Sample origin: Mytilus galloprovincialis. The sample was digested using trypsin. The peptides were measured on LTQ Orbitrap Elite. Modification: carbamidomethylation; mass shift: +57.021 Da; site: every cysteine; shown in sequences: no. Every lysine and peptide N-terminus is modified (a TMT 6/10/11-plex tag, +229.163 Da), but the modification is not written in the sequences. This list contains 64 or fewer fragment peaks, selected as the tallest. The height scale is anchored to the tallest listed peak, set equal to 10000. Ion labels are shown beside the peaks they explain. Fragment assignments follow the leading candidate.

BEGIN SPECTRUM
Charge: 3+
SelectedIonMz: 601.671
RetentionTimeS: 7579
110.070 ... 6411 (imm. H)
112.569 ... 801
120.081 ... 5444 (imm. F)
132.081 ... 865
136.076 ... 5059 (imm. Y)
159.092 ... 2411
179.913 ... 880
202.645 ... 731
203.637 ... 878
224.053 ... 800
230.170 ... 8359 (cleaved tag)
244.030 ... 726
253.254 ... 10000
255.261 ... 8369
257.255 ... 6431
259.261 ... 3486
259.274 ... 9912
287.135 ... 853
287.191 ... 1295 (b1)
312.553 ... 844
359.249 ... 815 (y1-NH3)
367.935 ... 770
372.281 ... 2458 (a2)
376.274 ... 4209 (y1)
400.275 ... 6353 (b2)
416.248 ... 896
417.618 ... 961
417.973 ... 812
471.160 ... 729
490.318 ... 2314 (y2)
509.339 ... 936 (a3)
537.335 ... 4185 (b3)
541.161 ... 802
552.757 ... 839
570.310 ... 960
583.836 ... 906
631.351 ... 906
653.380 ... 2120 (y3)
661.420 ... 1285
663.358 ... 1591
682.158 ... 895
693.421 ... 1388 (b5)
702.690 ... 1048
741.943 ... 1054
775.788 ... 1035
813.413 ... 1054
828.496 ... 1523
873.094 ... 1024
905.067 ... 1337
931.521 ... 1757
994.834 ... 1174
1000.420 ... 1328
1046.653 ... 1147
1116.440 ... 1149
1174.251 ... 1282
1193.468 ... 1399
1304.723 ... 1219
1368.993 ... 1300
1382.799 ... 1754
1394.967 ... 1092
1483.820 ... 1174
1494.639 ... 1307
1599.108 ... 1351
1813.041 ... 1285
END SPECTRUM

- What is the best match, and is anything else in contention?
  GLHVGYFFYNK, high

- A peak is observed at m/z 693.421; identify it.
  m/z 693.421 represents b5, namely the first 5 residues (GLHVG), charge 1+.

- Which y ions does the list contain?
  y1, y2 and y3.

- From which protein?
  Thioredoxin domain-containing protein (MGAL_10B068796, A0A8B6HM16), residues 279 to 289.

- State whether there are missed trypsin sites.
  No site was missed.